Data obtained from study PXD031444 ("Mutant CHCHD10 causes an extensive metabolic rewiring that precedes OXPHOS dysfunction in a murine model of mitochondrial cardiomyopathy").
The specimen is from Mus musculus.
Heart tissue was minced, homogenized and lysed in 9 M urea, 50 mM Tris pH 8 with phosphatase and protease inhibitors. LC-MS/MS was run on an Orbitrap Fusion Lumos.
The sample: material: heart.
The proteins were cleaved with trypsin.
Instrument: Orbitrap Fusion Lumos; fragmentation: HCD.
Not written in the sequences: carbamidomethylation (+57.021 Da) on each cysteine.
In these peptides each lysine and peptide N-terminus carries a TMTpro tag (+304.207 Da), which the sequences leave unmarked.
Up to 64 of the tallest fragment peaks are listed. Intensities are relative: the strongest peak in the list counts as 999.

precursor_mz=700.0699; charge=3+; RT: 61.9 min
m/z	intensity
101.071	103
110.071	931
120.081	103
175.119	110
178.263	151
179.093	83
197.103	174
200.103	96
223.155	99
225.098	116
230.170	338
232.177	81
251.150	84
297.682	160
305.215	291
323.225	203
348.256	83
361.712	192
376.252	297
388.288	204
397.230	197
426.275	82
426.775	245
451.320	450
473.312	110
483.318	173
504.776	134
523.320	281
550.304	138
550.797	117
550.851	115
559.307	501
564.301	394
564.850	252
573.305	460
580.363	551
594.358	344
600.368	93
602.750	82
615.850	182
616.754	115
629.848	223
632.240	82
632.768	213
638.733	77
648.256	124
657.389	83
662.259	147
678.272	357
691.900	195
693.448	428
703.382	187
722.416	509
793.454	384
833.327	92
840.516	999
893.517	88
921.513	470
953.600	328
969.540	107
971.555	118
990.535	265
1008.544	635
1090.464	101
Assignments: y1 +K = 451.320, y2 +E = 580.363, y3 +I = 693.448, y4 +F = 840.516, y5 +I = 953.600, b1 +A = 376.252, b2 +F = 523.320, b3 +A = 594.358, b4 +Q = 722.416, b5 +A = 793.454, b6 +Q = 921.513, b7 +S = 1008.544, b8(2+) +H = 573.305, b9(2+) +I = 629.848, b10(2+) +F = 703.382, b7-H2O = 990.535, b8-H2O(2+) = 564.301, a1 = 348.256, a6 = 893.517, internal SH-CO = 197.103, internal AQ = 200.103, internal HI-CO = 223.155, internal SH = 225.098, internal HI = 251.150, Imm-Q = 101.071, Imm-H = 110.071, Imm-F = 120.081, tag ion = 305.215
First choice: AFAQAQSHIFIEK (very strong, 99%)
Molecular formula: C85[13C]14H154N20[15N]4O25
Mass error: +0.5 ppm
Share of listed intensity explained: 62%
Backbone bonds with an ion: 12 of 12
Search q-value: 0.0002
Residues the ladder does not order: none